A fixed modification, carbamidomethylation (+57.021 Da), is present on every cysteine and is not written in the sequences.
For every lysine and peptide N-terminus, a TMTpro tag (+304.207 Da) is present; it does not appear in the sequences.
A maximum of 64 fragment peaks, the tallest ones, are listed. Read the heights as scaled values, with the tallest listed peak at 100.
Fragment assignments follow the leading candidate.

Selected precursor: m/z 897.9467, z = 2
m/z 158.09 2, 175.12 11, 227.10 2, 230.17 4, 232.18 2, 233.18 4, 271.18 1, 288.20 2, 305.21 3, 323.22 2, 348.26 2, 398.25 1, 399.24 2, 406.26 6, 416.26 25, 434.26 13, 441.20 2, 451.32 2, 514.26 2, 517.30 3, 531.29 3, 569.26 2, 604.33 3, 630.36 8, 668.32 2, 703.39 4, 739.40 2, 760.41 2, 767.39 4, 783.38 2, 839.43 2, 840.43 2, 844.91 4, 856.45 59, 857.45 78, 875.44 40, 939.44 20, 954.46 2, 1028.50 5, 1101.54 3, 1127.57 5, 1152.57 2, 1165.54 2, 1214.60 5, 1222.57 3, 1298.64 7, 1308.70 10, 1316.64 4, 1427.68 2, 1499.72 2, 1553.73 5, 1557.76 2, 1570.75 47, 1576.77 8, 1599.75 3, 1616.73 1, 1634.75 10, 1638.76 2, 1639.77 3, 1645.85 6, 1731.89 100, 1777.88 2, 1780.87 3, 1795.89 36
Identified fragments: 175.12 is y1 | 288.20 is y2 | 416.26 is y3 | 531.29 is y4 | 630.36 is y5 | 856.45 is y7 | 1028.50 is y9 | 1127.57 is y10 | 1214.60 is y11 | 434.26 is b1 | 668.32 is b3 | 767.39 is b4 | 939.44 is b6 | 1165.54 is b8 | 158.09 is y1-17 | 271.18 is y2-17 | 398.25 is y3-18 | 399.24 is y3-17 | 514.26 is y4-17 | 839.43 is y7-17 | 954.46 is y8-17 | 517.30 is b2-64 | 604.33 is b3-64 | 703.39 is b4-64 | 760.41 is b5-64 | 875.44 is b6-64 | 1101.54 is b8-64 | 406.26 is a1 | 739.40 is a4 | 441.20 is internal DPEV | 569.26 is internal PEVDQ | 305.21 is tag ion
Leading candidate: EM(ox)SVGDPEVDQIR (near certain)
Mods: oxidation on M2
Chemical formula: C68[13C]7H124N18[15N]2O28S
Precursor error: -0.1 ppm
Share of listed intensity explained: 40%
Cleavages seen: 10 of 12
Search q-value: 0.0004
Protein: Lysosome membrane protein 2 (SCARB2, A0A9F2WLS3)
Protein positions: 95-107
Species: Python bivittatus
Order not fixed by the main ion series: G5-D6, P7-E8

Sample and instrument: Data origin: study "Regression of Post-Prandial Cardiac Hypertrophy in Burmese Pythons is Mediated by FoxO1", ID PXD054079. The specimen is from Python bivittatus. Recorded for this sample: material: heart ventricle tissue; mixed: pooled feeding timepoints (TMT multiplex). Protease: trypsin. MS used: Q Exactive HF-X. Note that fragments of known charge are reported as if singly charged.